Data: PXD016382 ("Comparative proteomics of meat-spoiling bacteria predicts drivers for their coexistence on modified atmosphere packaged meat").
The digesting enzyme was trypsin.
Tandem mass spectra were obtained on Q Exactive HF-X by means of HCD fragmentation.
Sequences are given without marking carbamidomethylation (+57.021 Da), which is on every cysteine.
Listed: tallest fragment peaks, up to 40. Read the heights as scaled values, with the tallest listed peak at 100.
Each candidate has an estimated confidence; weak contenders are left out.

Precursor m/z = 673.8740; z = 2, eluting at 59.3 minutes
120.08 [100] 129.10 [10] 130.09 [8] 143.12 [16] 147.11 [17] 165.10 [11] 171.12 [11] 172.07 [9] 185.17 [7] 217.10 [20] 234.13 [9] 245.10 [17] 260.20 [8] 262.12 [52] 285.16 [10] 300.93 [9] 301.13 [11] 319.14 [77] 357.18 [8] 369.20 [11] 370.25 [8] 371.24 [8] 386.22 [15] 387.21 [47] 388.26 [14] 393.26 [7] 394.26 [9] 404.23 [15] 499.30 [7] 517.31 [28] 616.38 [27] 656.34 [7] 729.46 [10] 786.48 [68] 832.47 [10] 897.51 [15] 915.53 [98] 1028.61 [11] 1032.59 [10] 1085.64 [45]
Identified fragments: immonium F at 120.08; y1-H2O at 129.10; y1-NH3 at 130.09; internal GI-CO at 143.12; y1 at 147.11; internal GI at 171.12; internal NG at 172.07; a2 at 234.13; b2-NH3 at 245.10; y2 at 260.20; b2 at 262.12; internal NGI at 285.16; b3-H2O at 301.13; b3 at 319.14; internal VEQ at 357.18; y3-H2O at 370.25; y3-NH3 at 371.24; y3 at 388.26; y4-H2O at 499.30; y4 at 517.31; y5 at 616.38; y6 at 729.46; y7 at 786.48; y8-H2O at 897.51; y8 at 915.53; y9 at 1028.61; y10 at 1085.64
Shortlist:
1. FNGIEGLVEQLK, probability 90%
PTMs: none
Elemental formula: C61H99N15O19
Share of listed intensity explained: 80%
Backbone bonds with an ion: 10 of 11
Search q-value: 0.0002
Observed mass: 1345.733 Da